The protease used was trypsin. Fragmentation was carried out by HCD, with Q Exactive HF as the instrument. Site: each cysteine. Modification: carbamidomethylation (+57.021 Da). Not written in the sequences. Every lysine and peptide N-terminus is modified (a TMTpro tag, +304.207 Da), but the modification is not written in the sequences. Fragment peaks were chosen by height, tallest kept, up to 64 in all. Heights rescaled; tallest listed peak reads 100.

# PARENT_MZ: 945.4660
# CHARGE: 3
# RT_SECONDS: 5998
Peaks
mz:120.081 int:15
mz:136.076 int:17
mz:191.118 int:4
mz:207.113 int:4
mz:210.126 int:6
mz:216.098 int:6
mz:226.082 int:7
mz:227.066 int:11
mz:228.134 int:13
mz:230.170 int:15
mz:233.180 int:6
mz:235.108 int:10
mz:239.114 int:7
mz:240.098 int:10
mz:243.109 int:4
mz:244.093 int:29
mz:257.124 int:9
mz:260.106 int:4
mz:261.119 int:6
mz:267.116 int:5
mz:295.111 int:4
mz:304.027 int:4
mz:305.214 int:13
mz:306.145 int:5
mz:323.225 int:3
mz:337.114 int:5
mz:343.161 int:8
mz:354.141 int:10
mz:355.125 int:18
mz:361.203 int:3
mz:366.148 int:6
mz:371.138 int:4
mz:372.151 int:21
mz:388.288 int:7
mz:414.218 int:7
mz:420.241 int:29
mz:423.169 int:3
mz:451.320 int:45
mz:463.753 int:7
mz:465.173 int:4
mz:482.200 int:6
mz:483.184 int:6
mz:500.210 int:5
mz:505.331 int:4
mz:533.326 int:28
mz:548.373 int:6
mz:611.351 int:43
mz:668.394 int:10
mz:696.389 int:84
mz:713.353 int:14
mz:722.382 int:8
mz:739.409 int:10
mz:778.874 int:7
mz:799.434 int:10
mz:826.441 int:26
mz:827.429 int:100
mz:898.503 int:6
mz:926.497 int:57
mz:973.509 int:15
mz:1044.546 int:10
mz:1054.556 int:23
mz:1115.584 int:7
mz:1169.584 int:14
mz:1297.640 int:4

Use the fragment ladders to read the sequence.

At charge 3+, a precursor m/z of 945.4660 gives a neutral mass of 2833.376 Da.

y series | from C-terminus | start H2O + H+ (19.018):
y1 451.320: +432.302 = K(+304.21)
y2 611.351: +160.031 = C(+57.02)
y3 739.409: +128.058 = Q
y4 826.441: +87.032 = S
y5 973.509: +147.068 = F
y6 1044.546: +71.037 = A
y7 1115.584: +71.038 = A
Going from the last y ion to the whole peptide (MH+): 1718.80 = unidentified residues

We read the b series from the N-terminus, starting from a proton (1.007):
b1 420.241: +419.234 = D with the terminal +304.21
b2 533.326: +113.085 = L/I
b3 696.389: +163.063 = Y
b4 827.429: +131.040 = M
b5 926.497: +99.068 = V
b6 1054.556: +128.059 = Q
b7 1169.584: +115.028 = D
b8 1297.640: +128.056 = Q

Across the two ladders, b 1297.640 to the complement of y 1115.584: 422.17 = unidentified residues

The steps fix DLYMVQDQ[422.17 Da]AAFSQCK, where a mass stands for residues that they leave open. Each L may be isoleucine.

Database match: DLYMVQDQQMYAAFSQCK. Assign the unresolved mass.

QMY weighs 422.162, for the gap of 422.17.
Total: 2833.373 Da calculated, 2833.376 Da from the precursor.

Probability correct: 99%
Labelled peaks: b4 (827.429) | b3 (696.389) | b5 (926.497) | y1 (451.320) | y2 (611.351) | int(QD) (244.093) | b1 (420.241) | b2 (533.326) | y4 (826.441) | b6 (1054.556) | int(QDQ) (372.151) | imm Y (136.076) | imm F (120.081) | y5 (973.509) | b7 (1169.584) | tag ion (305.214) | int(VQ) (228.134) | y6 (1044.546) | a3 (668.394) | y3 (739.409) | a4 (799.434) | int(YA) (235.108) | int(QQ) (257.124) | int(VQD) (343.161) | y3-NH3 (722.382) | y7 (1115.584) | int(SQ) (216.098) | a5 (898.503) | int(MYA) (366.148) | int(YM-CO) (267.116) | int(YAA) (306.145) | int(QDQQ) (500.210) | int(QM) (260.106) | int(YM) (295.111) | b8 (1297.640) | int(YA-CO) (207.113) | a2 (505.331) | int(QMY) (423.169)